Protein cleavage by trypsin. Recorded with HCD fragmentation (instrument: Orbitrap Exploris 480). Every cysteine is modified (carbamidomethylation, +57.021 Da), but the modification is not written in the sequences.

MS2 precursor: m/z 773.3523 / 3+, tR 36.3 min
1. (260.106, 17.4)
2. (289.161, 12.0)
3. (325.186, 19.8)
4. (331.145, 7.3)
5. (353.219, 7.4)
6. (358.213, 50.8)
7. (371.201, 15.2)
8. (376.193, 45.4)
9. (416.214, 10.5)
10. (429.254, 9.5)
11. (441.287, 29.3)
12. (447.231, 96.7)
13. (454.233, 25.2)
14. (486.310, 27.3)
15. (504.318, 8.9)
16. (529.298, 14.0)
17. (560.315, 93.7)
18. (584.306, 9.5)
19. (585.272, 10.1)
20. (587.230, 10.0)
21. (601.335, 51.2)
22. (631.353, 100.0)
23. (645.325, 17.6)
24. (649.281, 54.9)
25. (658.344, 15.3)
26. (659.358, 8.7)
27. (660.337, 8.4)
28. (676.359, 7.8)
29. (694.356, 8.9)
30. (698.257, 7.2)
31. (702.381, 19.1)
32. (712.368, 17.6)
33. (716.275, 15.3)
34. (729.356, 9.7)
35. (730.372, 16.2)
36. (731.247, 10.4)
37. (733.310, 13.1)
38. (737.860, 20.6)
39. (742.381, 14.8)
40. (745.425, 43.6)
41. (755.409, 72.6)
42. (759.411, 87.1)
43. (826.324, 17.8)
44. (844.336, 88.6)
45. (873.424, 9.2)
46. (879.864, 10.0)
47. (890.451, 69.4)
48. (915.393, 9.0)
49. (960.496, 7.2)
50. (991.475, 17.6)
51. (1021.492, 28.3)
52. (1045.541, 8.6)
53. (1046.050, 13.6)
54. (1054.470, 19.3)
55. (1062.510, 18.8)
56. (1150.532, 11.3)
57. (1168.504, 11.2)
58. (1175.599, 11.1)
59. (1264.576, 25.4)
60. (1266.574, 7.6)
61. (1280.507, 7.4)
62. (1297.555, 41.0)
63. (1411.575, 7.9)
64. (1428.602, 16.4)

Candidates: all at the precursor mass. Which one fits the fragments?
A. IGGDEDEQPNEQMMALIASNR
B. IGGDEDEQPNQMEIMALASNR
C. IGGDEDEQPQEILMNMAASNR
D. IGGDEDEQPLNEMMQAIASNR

D - IGGDEDEQPLNEMMQAIASNR.

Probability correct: 99%
Assignments:
y6 631.353
y4 447.231
y5 560.315
b8 844.336
y7 759.411
y8 890.451
y3 376.193
b12 1297.555
y9 1021.492
y11 1264.576
internal PLNE 454.233
y13(2+) 737.860
internal PLN 325.186
b10 1054.470
b8-H2O 826.324
internal MQ 260.106
b13 1428.602
b7 716.275
y7-H2O(2+) 371.201
y7-NH3 742.381
y2 289.161
y10 1150.532
b11 1168.504
internal PLNEM 585.272
b6 587.230
y8-NH3 873.424
b13-NH3 1411.575
internal MQA 331.145
b7-H2O 698.257